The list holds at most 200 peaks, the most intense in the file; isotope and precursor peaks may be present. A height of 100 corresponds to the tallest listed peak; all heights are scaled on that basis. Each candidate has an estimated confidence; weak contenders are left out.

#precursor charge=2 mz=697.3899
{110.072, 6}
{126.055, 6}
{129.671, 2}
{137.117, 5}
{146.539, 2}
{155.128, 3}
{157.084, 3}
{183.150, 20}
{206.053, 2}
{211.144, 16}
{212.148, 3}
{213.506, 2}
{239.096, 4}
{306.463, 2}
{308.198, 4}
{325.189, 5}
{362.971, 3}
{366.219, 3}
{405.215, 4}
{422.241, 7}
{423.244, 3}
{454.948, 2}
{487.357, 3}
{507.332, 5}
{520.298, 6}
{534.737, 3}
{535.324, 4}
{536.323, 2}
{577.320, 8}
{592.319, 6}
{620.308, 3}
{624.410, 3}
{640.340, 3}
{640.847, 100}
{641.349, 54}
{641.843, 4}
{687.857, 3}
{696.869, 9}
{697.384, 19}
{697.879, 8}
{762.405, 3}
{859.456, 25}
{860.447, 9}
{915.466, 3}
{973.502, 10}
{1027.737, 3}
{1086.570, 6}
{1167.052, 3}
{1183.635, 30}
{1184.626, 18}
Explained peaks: 155.128 is y1 +K[Label:13C(6)15N(2)] | 366.219 is y3 +PN | 520.298 is y5 +PG | 577.320 is y6 +G | 762.405 is y8 +GQ | 859.456 is y9 +P | 973.502 is y10 +N | 1086.570 is y11 +L | 1183.635 is y12 +P | 592.319 is y12 2+ | 640.847 is y13 2+ +P | 211.144 is b2 +IP | 308.198 is b3 +P | 535.324 is b5 +LN | 137.117 is y1-H2O | 183.150 is a2 | 507.332 is a5 | 325.189 is PLN internal | 422.241 is PPLN internal | 212.148 is b2 13C | 423.244 is PPLN internal 13C | 536.323 is b5 13C | 641.349 is y13 2+ 13C
Shortlist: {"IPPLNPGQGPGPNK[Label:13C(6)15N(2)]": "99%"}
Formula: C56[13C]6H100N16[15N]2O18 | Calculated monoisotopic mass: 1392.7605 Da | Matched intensity: 71% | Backbone bonds with an ion: 10 of 13 | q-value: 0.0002 | Organism: Homo sapiens

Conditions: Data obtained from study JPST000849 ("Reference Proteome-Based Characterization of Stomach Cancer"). The sample is from Homo sapiens. Digestion was done with trypsin. Instrument: Q Exactive, HCD.